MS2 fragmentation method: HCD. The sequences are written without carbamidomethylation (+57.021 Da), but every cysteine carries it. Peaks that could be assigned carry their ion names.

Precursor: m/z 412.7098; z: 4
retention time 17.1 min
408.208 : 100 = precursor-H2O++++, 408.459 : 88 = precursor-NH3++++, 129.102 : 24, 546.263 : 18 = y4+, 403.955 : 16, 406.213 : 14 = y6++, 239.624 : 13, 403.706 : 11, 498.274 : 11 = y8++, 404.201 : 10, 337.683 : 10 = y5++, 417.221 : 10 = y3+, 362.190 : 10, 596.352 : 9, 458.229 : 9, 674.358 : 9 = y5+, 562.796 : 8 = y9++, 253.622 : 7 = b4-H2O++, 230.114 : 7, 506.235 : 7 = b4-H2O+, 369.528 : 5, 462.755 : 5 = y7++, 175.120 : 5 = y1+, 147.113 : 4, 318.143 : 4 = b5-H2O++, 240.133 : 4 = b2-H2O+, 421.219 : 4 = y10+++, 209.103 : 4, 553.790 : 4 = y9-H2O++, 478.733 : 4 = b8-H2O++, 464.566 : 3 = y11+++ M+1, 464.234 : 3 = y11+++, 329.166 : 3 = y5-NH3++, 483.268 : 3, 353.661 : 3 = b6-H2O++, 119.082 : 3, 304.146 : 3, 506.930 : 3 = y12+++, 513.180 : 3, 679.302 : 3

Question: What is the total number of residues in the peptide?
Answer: 13 residues in total.

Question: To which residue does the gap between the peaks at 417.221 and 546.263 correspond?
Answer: The interval measures 129.042 and matches glutamate (E), residue mass 129.043.

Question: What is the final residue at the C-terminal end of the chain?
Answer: The residue is arginine (R).

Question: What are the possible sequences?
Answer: EKEHEALHKENQR
Chance of being right: 0.99

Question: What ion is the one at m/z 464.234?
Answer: Ion y11+++ is the peak at m/z 464.234: the last 11 residues (EHEALHKENQR), charge 3+.

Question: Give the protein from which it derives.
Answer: Phosphatidylinositide phosphatase SAC2 (INPP5F, Q9Y2H2), residues 581 to 593.

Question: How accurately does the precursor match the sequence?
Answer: That is an error of -1.4 ppm, since the calculated m/z is 412.7104.

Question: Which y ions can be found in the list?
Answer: y1, y3, y4, y5, y6, y7, y8, y9, y10, y11 and y12.